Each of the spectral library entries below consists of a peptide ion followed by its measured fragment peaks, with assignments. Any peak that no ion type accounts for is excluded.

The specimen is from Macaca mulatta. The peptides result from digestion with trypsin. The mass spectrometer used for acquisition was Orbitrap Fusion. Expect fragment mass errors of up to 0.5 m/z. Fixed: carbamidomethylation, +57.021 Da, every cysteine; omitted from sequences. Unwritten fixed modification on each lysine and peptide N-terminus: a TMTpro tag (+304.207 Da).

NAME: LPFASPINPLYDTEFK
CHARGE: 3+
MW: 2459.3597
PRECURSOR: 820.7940
418.4;283 [b1]  419.3;75 [b1 isotope]  451.3;308 [y1]  452.4;90 [y1 isotope]
553.8;172 [y6 2+]  580.3;52 [y2-H2O]  598.4;999 [y2]  621.4;65 [b9 2+]
658.8;93 [y8 2+]  662.4;51 [b3]  678.4;136 [b10 2+]  727.5;94 [y3]
728.5;58 [y3 isotope]  733.5;103 [b4]  759.5;135 [b11 2+]  802.6;72 [b5-H2O]
828.5;53 [y4]  867.9;208 [b13 2+]  923.0;196 [b14-H2O 2+]  932.0;109 [b14 2+]
943.6;109 [y5]  944.6;81 [y5 isotope]  1005.5;78 [b15 2+]  1030.6;110 [b7]
1031.6;61 [b7 isotope]  1106.6;101 [y6]  1144.8;160 [b8]  1354.9;52 [b10]
$$$$
Match confidence: 99%